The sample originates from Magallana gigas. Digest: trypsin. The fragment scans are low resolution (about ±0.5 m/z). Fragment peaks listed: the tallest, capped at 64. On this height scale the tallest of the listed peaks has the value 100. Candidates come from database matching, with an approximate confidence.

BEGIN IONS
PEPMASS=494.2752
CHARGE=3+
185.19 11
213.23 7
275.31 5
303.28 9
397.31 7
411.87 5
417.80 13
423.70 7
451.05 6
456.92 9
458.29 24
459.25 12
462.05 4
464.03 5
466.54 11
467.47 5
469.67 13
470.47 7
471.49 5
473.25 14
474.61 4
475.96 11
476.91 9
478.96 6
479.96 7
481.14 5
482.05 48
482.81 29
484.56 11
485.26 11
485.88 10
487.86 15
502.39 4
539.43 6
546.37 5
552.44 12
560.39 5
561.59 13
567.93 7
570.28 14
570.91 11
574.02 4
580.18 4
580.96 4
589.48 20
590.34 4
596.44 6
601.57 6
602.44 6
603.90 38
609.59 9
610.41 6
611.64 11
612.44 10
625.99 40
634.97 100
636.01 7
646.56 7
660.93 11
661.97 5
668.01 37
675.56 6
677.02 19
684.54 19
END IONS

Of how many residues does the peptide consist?
12 amino acid residues.

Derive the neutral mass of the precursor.
It comes to 1479.804 Da, via (m/z − 1.00728) × 3.

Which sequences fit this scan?
LVEHAIREEEKK - 99%

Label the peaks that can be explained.
634.97 y10^2, 625.99 y10-H2O^2, 603.90 b10^2, 668.01 b11^2, 684.54 y11^2, 570.28 y9^2, 185.19 a2, 213.23 b2, 539.43 b9^2, 275.31 y2